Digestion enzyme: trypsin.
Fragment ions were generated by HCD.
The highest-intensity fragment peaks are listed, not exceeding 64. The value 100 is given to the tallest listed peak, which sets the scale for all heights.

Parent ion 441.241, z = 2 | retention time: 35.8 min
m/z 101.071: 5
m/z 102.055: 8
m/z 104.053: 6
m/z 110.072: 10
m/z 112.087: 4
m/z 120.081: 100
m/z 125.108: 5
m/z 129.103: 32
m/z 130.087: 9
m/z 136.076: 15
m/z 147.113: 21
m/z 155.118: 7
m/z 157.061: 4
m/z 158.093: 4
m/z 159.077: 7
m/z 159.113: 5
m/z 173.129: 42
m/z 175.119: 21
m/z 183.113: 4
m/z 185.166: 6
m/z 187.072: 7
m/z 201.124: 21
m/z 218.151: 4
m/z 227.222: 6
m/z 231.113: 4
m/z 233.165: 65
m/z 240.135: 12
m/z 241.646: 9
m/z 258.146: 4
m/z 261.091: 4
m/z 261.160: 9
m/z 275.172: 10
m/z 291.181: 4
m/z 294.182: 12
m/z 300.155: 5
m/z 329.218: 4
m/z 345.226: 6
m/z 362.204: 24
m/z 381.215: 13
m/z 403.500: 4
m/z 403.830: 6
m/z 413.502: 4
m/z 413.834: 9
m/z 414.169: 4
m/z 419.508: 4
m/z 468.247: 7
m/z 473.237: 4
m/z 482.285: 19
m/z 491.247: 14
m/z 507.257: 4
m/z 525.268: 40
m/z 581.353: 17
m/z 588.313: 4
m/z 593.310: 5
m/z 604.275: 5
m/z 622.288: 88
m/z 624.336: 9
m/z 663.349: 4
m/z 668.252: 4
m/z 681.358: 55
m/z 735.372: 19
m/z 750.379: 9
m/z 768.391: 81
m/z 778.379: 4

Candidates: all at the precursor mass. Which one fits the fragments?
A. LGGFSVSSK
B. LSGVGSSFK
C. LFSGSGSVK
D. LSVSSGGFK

Option B: LSGVGSSFK.

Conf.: very high
Matched peaks:
mz,ion
147.113,y1
294.182,y2
381.215,y3
468.247,y4
525.268,y5
624.336,y6
681.358,y7
768.391,y8
201.124,b2
258.146,b3
735.372,b8
129.103,y1-H2O
130.087,y1-NH3
507.257,y5-H2O
663.349,y7-H2O
750.379,y8-H2O
183.113,b2-H2O
240.135,b3-H2O
173.129,a2
120.081,imm. F
Apparently also in the isolation window: FIMESGAK/2 at m/z 441.72, with y2 218.151, b2 261.160, y3 275.172, y4 362.204, y5 491.247, y6 622.288